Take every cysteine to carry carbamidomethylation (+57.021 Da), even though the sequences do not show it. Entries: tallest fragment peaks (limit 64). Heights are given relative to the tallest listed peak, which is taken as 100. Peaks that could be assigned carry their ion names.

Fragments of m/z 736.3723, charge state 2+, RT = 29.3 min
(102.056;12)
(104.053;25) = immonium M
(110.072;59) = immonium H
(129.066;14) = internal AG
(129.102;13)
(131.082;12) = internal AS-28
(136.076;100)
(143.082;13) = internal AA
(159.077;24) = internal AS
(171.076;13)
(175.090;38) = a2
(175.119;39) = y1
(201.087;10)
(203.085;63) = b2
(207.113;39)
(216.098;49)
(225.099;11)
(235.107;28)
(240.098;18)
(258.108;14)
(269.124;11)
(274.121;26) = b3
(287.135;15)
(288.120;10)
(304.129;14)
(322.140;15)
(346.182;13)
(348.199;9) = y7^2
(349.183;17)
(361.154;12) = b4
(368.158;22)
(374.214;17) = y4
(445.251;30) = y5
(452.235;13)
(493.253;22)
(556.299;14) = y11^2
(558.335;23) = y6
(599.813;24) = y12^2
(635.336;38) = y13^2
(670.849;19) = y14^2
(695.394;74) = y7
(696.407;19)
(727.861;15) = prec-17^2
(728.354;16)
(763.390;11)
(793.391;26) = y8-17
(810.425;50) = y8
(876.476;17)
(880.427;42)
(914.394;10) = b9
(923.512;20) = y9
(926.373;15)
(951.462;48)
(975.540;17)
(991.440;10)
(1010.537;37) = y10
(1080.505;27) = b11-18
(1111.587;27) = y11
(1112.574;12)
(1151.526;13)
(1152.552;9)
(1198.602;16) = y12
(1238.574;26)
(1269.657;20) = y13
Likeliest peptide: MAASTSIDHLAGAAR 99%
Mods: none
Chemical formula: C60H102N20O21S
Theoretical neutral mass: 1470.7249 Da
Mass error: +3.5 ppm
Intensity explained: 53%
Cleavages seen: 12 of 14
Order taken from the database: G12-A14
Another precursor seems to contribute: YASAEASSNVFGNR (2+), giving 235.107 b2 | 322.140 b3 | 346.182 y3 | 493.253 y4 | 880.427 y8 | 951.462 y9 | 1238.574 y12

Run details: Enzyme: trypsin. Fragmentation mode: HCD.